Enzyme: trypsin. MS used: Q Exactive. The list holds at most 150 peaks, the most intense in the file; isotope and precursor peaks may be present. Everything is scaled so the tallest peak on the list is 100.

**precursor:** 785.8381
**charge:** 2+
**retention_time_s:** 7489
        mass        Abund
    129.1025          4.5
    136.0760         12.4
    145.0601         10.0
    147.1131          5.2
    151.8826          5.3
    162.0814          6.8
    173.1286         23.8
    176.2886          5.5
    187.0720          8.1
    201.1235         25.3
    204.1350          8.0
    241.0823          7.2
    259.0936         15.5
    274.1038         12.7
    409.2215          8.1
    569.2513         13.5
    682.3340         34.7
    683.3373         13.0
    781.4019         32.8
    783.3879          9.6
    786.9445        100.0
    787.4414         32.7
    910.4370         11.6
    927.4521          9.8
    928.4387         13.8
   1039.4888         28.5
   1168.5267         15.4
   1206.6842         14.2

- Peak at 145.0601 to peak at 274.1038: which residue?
  The gap equals 129.0437 and corresponds to glutamate (E), which has a residue mass of 129.0426.

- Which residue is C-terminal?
  Arginine, R.

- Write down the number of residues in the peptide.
  The peptide is 13 residues long.

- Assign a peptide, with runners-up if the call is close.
  SGEEEEEVLC(cam)SFR (0.99)

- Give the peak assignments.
  145.0601 b2+ | 187.0720 int GE | 241.0823 int EE-H2O | 259.0936 int EE | 274.1038 b3+ | 409.2215 y3+ | 569.2513 y4+ | 682.3340 y5+ | 683.3373 y5+ 13C | 781.4019 y6+ | 910.4370 y7+ | 1039.4888 y8+ | 1168.5267 y9+

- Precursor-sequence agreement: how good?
  The expected m/z is 785.8381, making the error 0.0 ppm.

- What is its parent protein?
  RanGAP, ran-binding protein 1-like protein (THAPSDRAFT_37047, B8CAX3, Thalassiosira pseudonana), residues 64 to 76.